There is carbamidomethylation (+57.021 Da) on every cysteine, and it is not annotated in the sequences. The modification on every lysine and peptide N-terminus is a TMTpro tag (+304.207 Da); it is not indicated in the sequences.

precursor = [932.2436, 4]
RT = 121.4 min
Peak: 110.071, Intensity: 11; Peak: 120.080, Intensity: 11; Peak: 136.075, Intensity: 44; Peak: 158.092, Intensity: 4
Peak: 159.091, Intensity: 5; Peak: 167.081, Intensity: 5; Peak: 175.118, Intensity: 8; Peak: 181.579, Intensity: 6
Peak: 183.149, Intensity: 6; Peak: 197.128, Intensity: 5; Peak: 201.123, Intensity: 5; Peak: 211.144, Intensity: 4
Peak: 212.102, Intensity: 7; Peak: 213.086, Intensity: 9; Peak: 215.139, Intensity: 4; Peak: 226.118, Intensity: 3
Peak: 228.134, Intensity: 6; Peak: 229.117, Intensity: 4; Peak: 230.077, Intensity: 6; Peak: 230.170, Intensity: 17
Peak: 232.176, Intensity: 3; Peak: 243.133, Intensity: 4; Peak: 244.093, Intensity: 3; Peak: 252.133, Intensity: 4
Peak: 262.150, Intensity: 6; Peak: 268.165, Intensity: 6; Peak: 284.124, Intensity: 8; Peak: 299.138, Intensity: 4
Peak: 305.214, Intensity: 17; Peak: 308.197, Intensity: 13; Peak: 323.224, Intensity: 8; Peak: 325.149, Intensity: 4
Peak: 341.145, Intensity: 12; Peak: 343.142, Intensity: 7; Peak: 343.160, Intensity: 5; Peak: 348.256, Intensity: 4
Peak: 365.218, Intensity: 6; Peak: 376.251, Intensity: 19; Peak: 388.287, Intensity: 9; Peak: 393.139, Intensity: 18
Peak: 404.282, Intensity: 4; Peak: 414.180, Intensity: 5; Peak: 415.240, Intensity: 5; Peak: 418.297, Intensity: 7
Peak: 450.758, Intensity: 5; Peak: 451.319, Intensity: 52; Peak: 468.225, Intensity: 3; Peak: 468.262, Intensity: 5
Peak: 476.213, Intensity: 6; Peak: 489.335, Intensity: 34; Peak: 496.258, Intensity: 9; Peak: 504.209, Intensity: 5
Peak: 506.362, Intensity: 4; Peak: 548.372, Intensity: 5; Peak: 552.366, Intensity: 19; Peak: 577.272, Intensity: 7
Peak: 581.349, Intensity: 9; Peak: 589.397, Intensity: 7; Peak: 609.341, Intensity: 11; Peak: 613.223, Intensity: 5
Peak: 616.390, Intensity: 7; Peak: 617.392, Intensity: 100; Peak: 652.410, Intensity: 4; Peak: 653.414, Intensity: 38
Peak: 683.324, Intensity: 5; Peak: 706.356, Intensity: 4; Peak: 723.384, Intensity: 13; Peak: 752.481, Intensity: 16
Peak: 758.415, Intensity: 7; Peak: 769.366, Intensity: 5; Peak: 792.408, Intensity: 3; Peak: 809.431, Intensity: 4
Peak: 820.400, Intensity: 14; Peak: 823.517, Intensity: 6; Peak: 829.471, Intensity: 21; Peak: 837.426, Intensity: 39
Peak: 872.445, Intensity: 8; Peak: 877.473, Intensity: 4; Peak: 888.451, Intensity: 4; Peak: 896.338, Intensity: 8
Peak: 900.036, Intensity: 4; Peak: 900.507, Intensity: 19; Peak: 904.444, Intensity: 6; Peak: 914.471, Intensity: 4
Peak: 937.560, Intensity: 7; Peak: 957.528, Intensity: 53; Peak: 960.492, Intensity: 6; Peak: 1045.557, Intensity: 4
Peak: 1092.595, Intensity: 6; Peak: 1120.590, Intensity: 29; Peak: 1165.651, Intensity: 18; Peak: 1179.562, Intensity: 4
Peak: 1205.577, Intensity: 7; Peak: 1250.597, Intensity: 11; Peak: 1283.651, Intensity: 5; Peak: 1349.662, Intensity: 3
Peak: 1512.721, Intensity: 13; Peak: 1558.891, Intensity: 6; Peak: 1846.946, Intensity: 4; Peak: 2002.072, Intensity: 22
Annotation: 451.319 (y(1) +K) | 552.366 (y(2) +T) | 653.414 (y(3) +T) | 752.481 (y(4) +V) | 823.517 (y(5) +A) | 937.560 (y(6) +N) | 1165.651 (y(8) +PM) | 2002.072 (y(16)) | 376.251 (b(1) +A) | 489.335 (b(2) +I) | 617.392 (b(3) +Q) | 829.471 (b(5) +PD) | 900.507 (b(6) +A) | 957.528 (b(7) +G) | 1120.590 (b(8) +Y) | 1283.651 (b(9) +Y) | 1512.721 (b(11) +ND) | 348.256 (a(1)) | 589.397 (a(3)) | 1092.595 (a(8)) | 183.149 (internal-PI-CO) | 197.128 (internal-VP) | 201.123 (internal-VT) | 211.144 (internal-PI) | 212.102 (internal-NP) | 213.086 (internal-PD) | 226.118 (internal-QP) | 228.134 (internal-LN) | 229.117 (internal-DL) | 230.077 (internal-ND) | 244.093 (internal-DAG) | 268.165 (internal-PIG) | 284.124 (internal-PDA) | 308.197 (internal-PPI) | 341.145 (internal-QPD) | 343.142 (internal-NPM) | 343.160 (internal-NDL) | 365.218 (internal-PPIG) | 393.139 (internal-YND) | 414.180 (internal-PMNA) | 496.258 (internal-PPIGM) | 504.209 (internal-PDAGY) | 609.341 (internal-PPIGML) | 136.075 (imm Y) | 305.214 (cleaved tag)
Match: AIQPDAGYYNDLVPPIGMLNNPMNAVTTK, 99%
Mods: only the fixed ones | Elemental formula: C154[13C]14H267N37[15N]4O49S2 | Calculated monoisotopic mass: 3724.9454 Da | Mass error: -0.0 ppm | Intensity explained: 66% | Backbone bonds with an ion: 17 of 28 | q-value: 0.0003 | Protein match: pre-mRNA 3' end processing protein WDR33 (Wdr33, Q8K4P0) | Residues: 81-109 | Residues whose order the peaks leave open: P4-D5, N10-D11, L12-V13, P14-N21, P22-M23

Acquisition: Sample species: Mus musculus. The sample: material: chondrocytes; extract: total protein (unenriched); fraction: 01. Enzyme: trypsin. The data come from Orbitrap Fusion Lumos.